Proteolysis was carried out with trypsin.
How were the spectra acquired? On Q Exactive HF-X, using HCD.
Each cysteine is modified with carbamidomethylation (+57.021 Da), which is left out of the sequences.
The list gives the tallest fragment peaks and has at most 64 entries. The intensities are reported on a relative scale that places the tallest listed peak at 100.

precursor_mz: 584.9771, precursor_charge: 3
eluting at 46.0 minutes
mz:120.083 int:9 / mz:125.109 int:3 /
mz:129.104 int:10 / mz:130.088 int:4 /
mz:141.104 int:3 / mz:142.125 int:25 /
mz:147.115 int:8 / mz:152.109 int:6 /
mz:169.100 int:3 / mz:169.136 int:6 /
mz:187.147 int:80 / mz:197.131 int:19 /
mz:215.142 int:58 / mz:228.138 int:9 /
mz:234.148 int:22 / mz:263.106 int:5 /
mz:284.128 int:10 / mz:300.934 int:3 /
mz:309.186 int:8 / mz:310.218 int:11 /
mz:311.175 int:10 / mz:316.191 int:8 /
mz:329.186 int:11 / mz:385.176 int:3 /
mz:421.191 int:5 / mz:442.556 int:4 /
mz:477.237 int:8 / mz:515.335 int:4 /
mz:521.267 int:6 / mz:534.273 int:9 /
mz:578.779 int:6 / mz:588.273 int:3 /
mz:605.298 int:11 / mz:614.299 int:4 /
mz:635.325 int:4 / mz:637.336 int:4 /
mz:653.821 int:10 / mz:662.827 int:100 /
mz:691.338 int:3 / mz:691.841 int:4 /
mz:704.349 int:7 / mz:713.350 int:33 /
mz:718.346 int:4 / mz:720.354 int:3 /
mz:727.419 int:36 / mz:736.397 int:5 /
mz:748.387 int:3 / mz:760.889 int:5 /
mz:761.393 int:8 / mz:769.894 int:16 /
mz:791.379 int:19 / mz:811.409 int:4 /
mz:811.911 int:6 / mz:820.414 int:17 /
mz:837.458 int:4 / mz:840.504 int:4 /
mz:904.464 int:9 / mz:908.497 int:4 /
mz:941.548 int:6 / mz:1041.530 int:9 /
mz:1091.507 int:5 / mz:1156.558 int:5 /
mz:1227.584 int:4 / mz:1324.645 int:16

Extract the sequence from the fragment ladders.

Neutral mass 1751.909 Da (precursor m/z 584.9771, 3+).

Here is the y series, read from the C-terminus and starting from water plus a proton (19.018):
y1 147.115: +128.097 = K
y2 234.148: +87.033 = S
y4 477.237: +243.089 = possibly D + Q, or E + N, or G + W
y5 605.298: +128.061 = Q
y6 791.379: +186.081 = W
y7 904.464: +113.085 = L/I
y8 1041.530: +137.066 = H
y9 1156.558: +115.028 = D
y10 1227.584: +71.026 = A
y11 1324.645: +97.061 = P
The last y ion falls 428.27 short of MH+, which corresponds to a gap that this step does not resolve

Together the steps give [gap 428.27]PADHLWQ[gap 243.089]SK, with each open stretch written as its mass. I and L are not distinguished.

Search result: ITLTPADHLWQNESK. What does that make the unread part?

428.27 Da is ITLT, whose residues add up to 428.263.
243.089 Da is NE, whose residues add up to 243.086.
Its calculated mass is 1751.884 Da, and the precursor gives 1751.909.

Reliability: 0.99
Annotation: y1-H2O 129.104; y1-NH3 130.088; int PA-CO 141.104; y1 147.115; int PA 169.100; a2 187.147; b2-H2O 197.131; b2 215.142; y2 234.148; int PAD 284.128; b3-H2O 310.218; int TLT 316.191; int TPAD 385.176; int PADH 421.191; y4 477.237; y8++ 521.267; int PADHL 534.273; y9++ 578.779; y5-NH3 588.273; y5 605.298; y10++ 614.299; y11-H2O++ 653.821; y11++ 662.827; y12-H2O++ 704.349; y12++ 713.350; int PADHLW 720.354; y13-H2O++ 760.889; y13-H2O++ M+1 761.393; y13++ 769.894; y6 791.379; y14-H2O++ 811.409; y14-NH3++ 811.911; y14++ 820.414; y7 904.464; y8 1041.530; y9 1156.558; y10 1227.584; y11 1324.645
Another precursor seems to contribute: LNTLPDVIQR/2 at m/z 584.85, with b2 228.138; b3 329.186; y4 515.335; y6 727.419; y7 840.504; y8 941.548